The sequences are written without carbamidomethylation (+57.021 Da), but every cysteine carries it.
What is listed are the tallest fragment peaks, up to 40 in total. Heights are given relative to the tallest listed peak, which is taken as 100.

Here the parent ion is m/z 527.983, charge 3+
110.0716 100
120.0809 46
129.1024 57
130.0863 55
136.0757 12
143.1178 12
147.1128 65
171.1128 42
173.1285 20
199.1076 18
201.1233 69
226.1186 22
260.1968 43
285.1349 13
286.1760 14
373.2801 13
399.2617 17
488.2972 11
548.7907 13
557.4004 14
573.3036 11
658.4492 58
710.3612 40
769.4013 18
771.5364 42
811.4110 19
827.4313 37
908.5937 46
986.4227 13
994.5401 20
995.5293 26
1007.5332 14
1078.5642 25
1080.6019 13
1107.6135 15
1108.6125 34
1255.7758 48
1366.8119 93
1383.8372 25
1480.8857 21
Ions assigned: 110.0716 imm(H); 1366.8119 y(12)-NH3; 201.1233 int SL; 147.1128 y(1); 658.4492 y(6); 129.1024 y(1)-H2O; 130.0863 y(1)-NH3; 1255.7758 y(11); 120.0809 imm(F); 908.5937 y(8); 260.1968 y(2); 771.5364 y(7); 171.1128 a(2); 710.3612 int PQSLFH; 1383.8372 y(12); 1078.5642 b(10)-H2O; 226.1186 int PQ; 1480.8857 y(13); 173.1285 int SL-CO; 811.4110 b(7); 199.1076 b(2); 399.2617 int LTAL; 286.1760 int LTA; 557.4004 y(5); 1007.5332 b(9)-H2O; 285.1349 int FH; 548.7907 b(10)++; 373.2801 y(3); 573.3036 int PQSLF
Peptide matches:
#1 TPQSLFHLTALLIK (secure, 99%)
PTMs: none; Molecular formula: C75H124N18O19; Matched intensity: 83%; Bond coverage: 11 of 13; Neutral mass: 1580.927 Da

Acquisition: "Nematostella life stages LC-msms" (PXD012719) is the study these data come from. Species of origin: Nematostella vectensis. Protein cleavage by trypsin. Data were collected on Q Exactive. Processing: isotope clusters collapsed and converted to charge 1; other peaks left as measured.